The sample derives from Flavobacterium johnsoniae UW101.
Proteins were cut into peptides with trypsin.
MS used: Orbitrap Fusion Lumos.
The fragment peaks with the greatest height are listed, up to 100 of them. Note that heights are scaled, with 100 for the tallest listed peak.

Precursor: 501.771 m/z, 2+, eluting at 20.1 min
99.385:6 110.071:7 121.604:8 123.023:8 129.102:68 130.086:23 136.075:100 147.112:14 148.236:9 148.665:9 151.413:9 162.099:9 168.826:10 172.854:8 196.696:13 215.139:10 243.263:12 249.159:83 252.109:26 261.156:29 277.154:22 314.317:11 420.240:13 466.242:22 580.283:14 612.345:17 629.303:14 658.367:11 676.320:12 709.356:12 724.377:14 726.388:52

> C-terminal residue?
Lysine [K].

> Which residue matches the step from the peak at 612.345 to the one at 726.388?
Spacing 114.043 -> asparagine (N), residue mass 114.043.

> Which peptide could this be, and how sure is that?
  YINHTINK 0.99

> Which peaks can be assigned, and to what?
147.112 y1 +K
261.156 y2 +N
612.345 y5 +HTI
726.388 y6 +N
420.240 y7^2 +I
277.154 b2 +YI
629.303 b5 +NHT
129.102 y1-H2O
130.086 y1-NH3
709.356 y6-NH3
724.377 b6-H2O
249.159 a2
215.139 internal-TI
252.109 internal-NH
466.242 internal-INHT
110.071 imm(H)
136.075 imm(Y)

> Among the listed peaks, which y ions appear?
y1, y2, y5, y6 and y7.

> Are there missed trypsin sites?
Zero.

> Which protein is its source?
S-adenosyl-L-methionine-dependent methyltransferase (Fjoh_1821, A5FIW1), residues 58 to 65.

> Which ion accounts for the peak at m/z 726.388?
m/z 726.388 is y6: the last 6 residues (NHTINK), charge 1+.